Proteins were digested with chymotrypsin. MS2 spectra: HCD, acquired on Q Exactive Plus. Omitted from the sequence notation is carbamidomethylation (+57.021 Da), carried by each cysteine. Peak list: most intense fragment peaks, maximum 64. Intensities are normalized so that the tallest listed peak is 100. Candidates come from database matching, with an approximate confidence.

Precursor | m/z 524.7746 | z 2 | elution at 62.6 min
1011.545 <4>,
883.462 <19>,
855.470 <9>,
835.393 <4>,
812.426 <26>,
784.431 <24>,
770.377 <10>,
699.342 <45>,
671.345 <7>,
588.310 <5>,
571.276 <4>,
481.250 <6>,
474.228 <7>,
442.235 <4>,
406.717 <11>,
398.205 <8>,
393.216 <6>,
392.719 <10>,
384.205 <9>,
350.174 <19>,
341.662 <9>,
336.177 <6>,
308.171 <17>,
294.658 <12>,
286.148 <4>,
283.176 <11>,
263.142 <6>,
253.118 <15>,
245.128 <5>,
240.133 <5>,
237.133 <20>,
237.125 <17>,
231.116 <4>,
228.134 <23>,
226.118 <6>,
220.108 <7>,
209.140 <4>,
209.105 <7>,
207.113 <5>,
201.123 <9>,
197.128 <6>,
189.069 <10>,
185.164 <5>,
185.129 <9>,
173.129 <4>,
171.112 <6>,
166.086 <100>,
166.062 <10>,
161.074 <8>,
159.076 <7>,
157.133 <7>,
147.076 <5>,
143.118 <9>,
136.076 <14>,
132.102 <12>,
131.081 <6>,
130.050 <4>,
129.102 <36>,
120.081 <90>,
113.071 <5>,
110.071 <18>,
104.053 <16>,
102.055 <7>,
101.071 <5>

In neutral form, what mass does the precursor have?
By the relation M = (m/z − 1.00728) × 2, M is 1047.535 Da.

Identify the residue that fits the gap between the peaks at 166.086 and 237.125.
The residue mass of alanine (A) is 71.037, which matches the gap of 71.039.

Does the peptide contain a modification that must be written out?
Modifications to report: none.

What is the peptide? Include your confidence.
1. STREPQLAF [confident, 99%]

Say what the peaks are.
{"y1": 166.086, "y2": 237.125, "b4": 474.228, "b5^2": 286.148, "b6": 699.342, "b6^2": 350.174, "b7": 812.426, "b7^2": 406.717, "b8": 883.462, "b8^2": 442.235, "b6-17^2": 341.662, "b7-17^2": 398.205, "a6": 671.345, "a7": 784.431, "a8": 855.470, "int(LA-28)": 157.133, "int(LA)": 185.129, "int(PQ)": 226.118, "Imm-Q": 101.071, "Imm-E": 102.055, "Imm-F": 120.081}